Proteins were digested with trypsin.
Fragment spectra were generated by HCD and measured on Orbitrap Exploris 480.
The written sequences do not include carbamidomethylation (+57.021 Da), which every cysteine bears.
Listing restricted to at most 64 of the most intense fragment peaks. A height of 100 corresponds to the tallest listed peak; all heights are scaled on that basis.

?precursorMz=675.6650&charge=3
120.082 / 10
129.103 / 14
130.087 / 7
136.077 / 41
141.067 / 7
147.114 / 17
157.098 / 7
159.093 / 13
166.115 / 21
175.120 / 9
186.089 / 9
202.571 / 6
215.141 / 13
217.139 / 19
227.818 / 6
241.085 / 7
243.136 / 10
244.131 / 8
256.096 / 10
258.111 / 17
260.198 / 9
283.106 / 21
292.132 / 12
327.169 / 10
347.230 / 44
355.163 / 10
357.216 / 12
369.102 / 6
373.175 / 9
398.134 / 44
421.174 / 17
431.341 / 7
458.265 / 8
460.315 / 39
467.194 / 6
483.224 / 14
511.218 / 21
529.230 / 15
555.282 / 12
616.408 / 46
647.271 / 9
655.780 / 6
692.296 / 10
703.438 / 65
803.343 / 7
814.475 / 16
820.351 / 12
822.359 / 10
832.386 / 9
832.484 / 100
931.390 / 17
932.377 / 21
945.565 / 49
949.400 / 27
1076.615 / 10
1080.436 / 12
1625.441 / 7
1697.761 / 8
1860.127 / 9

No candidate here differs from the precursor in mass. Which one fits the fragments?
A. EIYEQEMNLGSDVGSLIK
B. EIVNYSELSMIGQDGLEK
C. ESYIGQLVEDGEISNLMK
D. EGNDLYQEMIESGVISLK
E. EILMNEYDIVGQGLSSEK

D: EGNDLYQEMIESGVISLK.

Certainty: high
Peaks accounted for: y1-H2O = 129.103, y1-NH3 = 130.087, immonium Y = 136.077, y1 = 147.114, internal GV = 157.098, internal IE-CO = 215.141, internal IE = 243.136, internal SGV = 244.131, internal QE = 258.111, y2 = 260.198, b3-H2O = 283.106, internal YQ = 292.132, y3 = 347.230, internal SGVI = 357.216, internal ESGV = 373.175, b4-H2O = 398.134, internal YQE = 421.174, y4 = 460.315, b5-H2O = 511.218, b5 = 529.230, y6 = 616.408, b6 = 692.296, y7 = 703.438, y8-H2O = 814.475, b7 = 820.351, y8 = 832.484, b8-H2O = 931.390, b8-NH3 = 932.377, y9 = 945.565, b8 = 949.400, y10 = 1076.615, b9 = 1080.436